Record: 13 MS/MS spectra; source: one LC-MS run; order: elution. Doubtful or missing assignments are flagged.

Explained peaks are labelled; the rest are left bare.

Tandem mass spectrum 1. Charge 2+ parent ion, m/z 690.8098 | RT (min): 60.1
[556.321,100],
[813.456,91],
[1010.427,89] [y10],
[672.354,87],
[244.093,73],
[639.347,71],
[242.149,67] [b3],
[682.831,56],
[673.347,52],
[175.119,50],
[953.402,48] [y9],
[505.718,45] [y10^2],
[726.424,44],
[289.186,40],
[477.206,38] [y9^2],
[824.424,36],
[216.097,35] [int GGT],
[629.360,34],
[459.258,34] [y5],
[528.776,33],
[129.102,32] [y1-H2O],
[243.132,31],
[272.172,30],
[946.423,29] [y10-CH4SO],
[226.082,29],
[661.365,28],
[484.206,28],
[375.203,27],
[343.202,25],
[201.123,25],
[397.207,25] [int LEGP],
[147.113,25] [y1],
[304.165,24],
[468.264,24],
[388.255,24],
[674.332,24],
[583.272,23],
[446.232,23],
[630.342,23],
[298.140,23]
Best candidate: GALEGPSM[Oxidation]M[Dioxidation]PGGTK
Conf.: very low
Could also be: none in contention

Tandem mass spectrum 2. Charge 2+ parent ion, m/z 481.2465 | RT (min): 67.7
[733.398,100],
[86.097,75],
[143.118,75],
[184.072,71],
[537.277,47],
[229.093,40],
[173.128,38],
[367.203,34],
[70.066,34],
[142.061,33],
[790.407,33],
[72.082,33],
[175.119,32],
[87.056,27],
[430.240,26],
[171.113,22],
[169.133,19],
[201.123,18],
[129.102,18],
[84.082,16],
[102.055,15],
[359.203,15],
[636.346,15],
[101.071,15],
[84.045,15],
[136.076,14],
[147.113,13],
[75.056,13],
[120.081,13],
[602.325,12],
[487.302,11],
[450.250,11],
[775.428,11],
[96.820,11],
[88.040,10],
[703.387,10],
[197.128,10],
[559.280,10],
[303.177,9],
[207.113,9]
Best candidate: no peptide assigned

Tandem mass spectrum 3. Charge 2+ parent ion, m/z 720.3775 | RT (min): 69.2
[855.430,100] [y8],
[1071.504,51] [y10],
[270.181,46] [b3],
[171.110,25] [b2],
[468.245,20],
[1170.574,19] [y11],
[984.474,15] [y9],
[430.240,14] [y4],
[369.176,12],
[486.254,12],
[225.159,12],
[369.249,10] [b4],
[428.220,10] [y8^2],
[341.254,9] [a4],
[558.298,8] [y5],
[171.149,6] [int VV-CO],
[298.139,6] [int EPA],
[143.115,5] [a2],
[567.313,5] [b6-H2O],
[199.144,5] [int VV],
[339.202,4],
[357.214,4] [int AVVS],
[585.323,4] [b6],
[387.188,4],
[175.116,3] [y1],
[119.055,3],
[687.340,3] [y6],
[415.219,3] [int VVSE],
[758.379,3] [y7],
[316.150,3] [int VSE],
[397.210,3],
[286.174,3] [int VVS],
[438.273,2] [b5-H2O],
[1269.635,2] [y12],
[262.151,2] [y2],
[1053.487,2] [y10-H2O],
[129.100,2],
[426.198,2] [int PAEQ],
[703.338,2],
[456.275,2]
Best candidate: VAVVSEPAEQPASR
Conf.: high
Could also be: none in contention
Modified residues: none; Theoretical neutral mass: 1438.7416 Da; Cleavage: one end was not made by the enzyme

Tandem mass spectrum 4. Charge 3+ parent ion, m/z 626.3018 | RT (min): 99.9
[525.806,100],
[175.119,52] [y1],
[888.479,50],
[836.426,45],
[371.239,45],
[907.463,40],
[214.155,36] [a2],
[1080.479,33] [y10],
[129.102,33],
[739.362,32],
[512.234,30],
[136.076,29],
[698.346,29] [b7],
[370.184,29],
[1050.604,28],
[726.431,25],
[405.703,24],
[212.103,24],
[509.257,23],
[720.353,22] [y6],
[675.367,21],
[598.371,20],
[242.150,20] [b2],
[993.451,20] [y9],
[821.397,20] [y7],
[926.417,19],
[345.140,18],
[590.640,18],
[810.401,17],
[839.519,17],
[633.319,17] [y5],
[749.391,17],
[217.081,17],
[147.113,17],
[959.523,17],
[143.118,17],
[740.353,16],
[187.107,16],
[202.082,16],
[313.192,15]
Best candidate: [Carbamidomethyl]-ALAAGQEVSGDTSTLEDR
Conf.: medium
Could also be: none in contention

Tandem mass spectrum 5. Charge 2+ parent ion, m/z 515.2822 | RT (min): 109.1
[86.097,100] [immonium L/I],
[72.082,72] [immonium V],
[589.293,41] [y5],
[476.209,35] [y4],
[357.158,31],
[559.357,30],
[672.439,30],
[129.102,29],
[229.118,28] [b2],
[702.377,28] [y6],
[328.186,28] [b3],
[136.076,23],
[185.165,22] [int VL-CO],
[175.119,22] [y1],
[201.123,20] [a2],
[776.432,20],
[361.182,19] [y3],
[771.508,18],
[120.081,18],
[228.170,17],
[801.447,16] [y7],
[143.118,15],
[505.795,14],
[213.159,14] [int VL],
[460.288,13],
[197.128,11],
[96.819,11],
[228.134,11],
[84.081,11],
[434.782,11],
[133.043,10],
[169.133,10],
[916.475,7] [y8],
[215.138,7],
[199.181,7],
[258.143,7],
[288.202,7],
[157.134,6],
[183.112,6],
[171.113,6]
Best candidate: LDVLIN[Deamidated]GER
Conf.: high
Could also be: none in contention
Modified residues: deamidation on N6; Theoretical neutral mass: 1028.5502 Da

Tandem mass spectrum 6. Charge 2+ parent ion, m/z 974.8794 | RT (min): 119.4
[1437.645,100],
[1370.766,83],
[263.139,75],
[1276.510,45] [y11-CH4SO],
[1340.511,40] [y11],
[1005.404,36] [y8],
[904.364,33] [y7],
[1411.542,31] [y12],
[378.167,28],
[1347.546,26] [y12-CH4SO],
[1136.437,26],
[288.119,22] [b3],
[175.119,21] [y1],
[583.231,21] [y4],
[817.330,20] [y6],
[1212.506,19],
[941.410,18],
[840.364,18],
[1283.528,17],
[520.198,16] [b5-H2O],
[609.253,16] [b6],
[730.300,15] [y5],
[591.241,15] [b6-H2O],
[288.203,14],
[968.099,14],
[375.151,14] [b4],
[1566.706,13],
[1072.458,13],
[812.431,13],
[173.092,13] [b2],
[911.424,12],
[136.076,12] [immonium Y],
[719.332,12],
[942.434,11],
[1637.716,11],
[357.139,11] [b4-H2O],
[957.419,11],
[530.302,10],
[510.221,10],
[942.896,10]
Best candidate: TADSYAGM[Oxidation]MTSSFNMM[Dioxidation]R
Conf.: low
Could also be: TADSYAGM[Oxidation]MTSSFNM[Dioxidation]MR, low

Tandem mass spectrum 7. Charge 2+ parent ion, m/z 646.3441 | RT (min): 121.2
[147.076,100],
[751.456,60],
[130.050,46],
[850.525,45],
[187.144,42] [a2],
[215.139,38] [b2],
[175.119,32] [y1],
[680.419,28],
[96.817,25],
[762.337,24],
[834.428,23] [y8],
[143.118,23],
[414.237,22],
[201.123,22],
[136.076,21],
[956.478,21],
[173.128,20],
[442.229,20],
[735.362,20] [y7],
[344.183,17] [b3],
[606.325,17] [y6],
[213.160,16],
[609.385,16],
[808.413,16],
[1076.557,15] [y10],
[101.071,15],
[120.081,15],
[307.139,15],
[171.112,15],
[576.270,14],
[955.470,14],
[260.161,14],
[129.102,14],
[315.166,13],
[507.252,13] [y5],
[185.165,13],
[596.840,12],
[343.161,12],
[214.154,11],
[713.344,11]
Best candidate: TLELVEVSSGTR via the M+1 peak
Conf.: fairly high
Could also be: none in contention
Modified residues: none; Theoretical neutral mass: 1289.6827 Da

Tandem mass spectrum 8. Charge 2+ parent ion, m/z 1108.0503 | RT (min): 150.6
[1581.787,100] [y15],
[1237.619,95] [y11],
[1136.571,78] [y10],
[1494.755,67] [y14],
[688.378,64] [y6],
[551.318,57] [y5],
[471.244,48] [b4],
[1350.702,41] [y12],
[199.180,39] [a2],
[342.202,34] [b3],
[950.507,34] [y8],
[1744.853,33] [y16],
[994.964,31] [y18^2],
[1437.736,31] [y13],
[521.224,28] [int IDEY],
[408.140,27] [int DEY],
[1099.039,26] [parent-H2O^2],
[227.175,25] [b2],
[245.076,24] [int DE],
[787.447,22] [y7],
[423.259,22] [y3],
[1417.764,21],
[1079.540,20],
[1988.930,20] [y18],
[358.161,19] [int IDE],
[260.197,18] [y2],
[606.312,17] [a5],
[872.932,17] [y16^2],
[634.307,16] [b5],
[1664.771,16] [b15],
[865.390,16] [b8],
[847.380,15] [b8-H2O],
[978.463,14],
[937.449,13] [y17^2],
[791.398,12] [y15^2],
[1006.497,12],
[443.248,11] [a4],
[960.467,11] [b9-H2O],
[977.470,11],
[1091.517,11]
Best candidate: IIDEYSGSLTGEYVHGAYLK
Conf.: high
Could also be: none in contention
Modified residues: none; Theoretical neutral mass: 2214.0845 Da; Cleavage: one end was not made by the enzyme

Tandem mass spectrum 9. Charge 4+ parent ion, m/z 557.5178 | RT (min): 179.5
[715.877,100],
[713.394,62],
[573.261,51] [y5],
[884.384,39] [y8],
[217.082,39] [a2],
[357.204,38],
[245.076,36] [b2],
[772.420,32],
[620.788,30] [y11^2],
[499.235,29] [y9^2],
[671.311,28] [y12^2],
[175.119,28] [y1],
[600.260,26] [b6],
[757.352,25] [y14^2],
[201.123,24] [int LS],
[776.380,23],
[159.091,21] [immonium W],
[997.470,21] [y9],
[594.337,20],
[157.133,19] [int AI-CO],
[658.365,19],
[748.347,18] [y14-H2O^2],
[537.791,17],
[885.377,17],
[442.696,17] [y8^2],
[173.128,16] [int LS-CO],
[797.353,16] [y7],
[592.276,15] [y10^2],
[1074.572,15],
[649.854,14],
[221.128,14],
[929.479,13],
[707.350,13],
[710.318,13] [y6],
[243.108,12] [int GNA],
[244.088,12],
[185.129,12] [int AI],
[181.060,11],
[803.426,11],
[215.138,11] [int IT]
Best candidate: DELGNAITATGWLSSHPEGDR via the M+1 peak
Conf.: high
Could also be: none in contention
Modified residues: none; Theoretical neutral mass: 2225.0349 Da

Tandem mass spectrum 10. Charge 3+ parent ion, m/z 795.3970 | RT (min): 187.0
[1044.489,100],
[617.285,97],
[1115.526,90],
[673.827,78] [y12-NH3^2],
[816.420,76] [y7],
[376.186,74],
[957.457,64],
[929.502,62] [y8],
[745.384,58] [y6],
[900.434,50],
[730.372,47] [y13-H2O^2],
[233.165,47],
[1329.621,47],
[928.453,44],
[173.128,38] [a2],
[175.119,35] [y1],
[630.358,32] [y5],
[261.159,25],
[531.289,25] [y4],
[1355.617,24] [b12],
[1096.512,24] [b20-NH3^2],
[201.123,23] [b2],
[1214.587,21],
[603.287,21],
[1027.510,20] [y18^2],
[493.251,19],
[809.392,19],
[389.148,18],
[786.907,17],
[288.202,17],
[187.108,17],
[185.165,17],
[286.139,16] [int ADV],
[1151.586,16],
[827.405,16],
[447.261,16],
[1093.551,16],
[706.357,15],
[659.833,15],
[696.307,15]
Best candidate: SIEDIYKGNDYGVLADVELNR via the M+1 peak
Conf.: fairly high
Could also be: none in contention
Modified residues: none; Theoretical neutral mass: 2382.1703 Da

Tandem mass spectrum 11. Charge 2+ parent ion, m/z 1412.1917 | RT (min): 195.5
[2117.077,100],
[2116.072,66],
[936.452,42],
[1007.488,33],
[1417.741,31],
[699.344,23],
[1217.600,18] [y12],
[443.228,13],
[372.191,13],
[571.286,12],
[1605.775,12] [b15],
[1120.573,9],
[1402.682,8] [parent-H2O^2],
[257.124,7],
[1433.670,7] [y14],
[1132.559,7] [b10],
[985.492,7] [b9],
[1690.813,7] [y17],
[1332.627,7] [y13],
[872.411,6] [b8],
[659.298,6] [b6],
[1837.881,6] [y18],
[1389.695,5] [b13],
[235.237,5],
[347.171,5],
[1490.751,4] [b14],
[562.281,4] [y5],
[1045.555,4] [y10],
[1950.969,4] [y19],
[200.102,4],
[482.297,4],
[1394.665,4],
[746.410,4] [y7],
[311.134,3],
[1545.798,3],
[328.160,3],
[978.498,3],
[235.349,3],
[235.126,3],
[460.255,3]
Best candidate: KQTGEDNVLFGTVTN[Deamidated]GDVAEAIQDATK via the M+1 peak
Conf.: fairly high
Could also be: none in contention
Modified residues: deamidation on N15; Theoretical neutral mass: 2821.3618 Da

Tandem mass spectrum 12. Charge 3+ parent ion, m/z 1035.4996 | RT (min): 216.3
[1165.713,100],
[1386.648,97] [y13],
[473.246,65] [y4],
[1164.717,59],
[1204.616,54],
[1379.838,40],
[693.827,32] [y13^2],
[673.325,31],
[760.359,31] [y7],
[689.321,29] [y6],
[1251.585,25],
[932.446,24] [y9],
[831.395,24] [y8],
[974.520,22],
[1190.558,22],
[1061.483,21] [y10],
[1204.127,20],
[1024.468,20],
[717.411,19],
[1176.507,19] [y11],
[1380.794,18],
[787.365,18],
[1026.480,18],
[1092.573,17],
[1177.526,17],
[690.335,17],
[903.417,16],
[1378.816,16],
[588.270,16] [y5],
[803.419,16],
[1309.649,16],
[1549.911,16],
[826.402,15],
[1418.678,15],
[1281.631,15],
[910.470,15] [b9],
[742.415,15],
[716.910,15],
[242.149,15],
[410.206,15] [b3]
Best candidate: FVYVSSAGVYAGSELWPLDETAATDPNSR via the M+2 peak
Conf.: fairly high
Could also be: none in contention
Modified residues: none; Theoretical neutral mass: 3101.4618 Da

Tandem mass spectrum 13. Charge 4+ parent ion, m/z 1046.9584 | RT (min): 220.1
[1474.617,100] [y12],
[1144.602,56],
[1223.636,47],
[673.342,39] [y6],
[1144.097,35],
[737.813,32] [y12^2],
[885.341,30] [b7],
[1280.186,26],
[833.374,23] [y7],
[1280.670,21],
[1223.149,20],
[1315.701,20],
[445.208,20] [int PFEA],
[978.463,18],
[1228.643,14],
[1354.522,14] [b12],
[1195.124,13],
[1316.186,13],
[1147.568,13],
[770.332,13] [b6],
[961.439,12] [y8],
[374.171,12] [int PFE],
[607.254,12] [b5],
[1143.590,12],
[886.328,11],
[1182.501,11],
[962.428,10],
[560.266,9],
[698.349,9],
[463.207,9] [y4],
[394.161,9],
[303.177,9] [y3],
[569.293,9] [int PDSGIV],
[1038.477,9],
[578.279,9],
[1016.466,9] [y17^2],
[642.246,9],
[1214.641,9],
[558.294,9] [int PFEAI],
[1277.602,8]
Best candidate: VC[Carbamidomethyl]SM[Oxidation]IYDPAEGDPDSGIVAGTPFEAIPDDWQC[Carbamidomethyl]PIC[Carbamidomethyl]GAR via the M+2 peak
Conf.: fairly high
Could also be: none in contention
Modified residues: carbamidomethylation on C2, oxidation on M4, carbamidomethylation on C32 and carbamidomethylation on C35; Theoretical neutral mass: 4181.8115 Da

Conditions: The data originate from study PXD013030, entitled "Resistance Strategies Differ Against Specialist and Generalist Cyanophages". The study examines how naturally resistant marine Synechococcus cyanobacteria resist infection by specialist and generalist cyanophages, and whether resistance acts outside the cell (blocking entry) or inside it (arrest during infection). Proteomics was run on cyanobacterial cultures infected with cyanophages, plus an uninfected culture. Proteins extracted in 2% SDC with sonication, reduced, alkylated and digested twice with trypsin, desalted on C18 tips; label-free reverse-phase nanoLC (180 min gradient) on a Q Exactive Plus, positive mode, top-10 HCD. Experimental condition: organism: Synechococcus; treatment: cyanophage infection. Protein digestion was performed with trypsin. Fragment ions were generated by HCD.